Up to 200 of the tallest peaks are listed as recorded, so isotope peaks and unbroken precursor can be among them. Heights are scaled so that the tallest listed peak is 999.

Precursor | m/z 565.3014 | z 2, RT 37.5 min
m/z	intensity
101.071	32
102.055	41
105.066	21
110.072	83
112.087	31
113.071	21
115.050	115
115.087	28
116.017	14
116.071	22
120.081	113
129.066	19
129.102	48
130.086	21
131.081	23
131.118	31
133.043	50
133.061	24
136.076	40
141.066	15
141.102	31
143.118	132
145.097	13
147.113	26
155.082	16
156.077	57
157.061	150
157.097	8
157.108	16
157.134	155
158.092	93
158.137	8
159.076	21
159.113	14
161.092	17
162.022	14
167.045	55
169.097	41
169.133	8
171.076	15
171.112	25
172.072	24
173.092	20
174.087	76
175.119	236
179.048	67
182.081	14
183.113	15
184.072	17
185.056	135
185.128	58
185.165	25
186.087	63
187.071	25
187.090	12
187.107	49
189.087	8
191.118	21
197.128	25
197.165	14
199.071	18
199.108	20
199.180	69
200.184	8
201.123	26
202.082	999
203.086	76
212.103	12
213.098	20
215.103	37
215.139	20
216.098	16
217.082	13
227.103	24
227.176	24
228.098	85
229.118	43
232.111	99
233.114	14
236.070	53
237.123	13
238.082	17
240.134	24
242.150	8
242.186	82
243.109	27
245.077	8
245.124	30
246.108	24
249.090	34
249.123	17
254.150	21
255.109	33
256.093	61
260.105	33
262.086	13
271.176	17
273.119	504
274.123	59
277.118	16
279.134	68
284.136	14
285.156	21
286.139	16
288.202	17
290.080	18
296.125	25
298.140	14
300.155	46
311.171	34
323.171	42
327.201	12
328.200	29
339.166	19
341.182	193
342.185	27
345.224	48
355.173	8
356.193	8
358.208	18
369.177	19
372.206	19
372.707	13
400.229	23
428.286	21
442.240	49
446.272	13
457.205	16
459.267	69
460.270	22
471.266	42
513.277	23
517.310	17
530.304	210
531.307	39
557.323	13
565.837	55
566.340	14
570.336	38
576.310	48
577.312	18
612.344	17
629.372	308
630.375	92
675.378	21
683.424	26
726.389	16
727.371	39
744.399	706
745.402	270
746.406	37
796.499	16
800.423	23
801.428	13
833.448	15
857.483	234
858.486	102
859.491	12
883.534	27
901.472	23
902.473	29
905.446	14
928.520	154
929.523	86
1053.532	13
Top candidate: SNAIDVANGIR
Probability: 0.99
Calculated mass: 1128.5887 Da; Matched intensity: 63%; Stretches of unproven order: S1-N2
What each peak is:
- b2+, 202.082
- y7+, 744.399
- b3+, 273.119
- y6+, 629.372
- y7+ isotope, 745.402
- y1+, 175.119
- y8+, 857.483
- y5+, 530.304
- int(AI-CO), 157.134
- y9+, 928.520
- b2-NH3+, 185.056
- int(VA-CO), 143.118
- y8+ isotope, 858.486
- y1-NH3+, 158.092
- y6+ isotope, 630.375
- y9+ isotope, 929.523
- a2+, 174.087
- b2+ isotope, 203.086
- y4+, 459.267
- int(NA), 186.087
- b3-NH3+, 256.093
- b3+ isotope, 274.123
- int(AI), 185.128
- y4-NH3+, 442.240
- int(DV-CO), 187.107
- y3+, 345.224
- int(AID), 300.155
- int(ID), 229.118
- y7-NH3+, 727.371
- y5+ isotope, 531.307
- int(DV), 215.103
- y7+ 2nd isotope, 746.406
- b3-H2O+, 255.109
- R-NH3 immonium, 112.087
- a3+, 245.124
- y3-NH3+, 328.200
- int(ANG), 243.109
- int(ID-CO), 201.123
- int(VA), 171.112
- int(NG), 172.072
- y5-NH3+, 513.277
- y4+ isotope, 460.270
- int(VAN), 285.156
- b4-NH3+, 369.177
- y2+, 288.202
- y2-NH3+, 271.176
- y6-NH3+, 612.344
- b2-H2O+, 184.072
- int(DVA), 286.139
- y7-H2O+, 726.389
- y1-H2O+, 157.108
- y8+ 2nd isotope, 859.491
- int(NA) isotope, 187.090
- int(AI-CO) isotope, 158.137
- int(ANGI), 356.193

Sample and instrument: Sampled organism(s): Synechococcus elongatus PCC 7942 = FACHB-805. Conditions of this sample: strain: PCC 7942; material: isolated thylakoid membranes; genotype: wild type; medium: BG11; treatment: growth light (40 µmol photons m-2 s-1); time: 14 days. The proteins underwent trypsin digestion. Acquisition instrument: Q Exactive.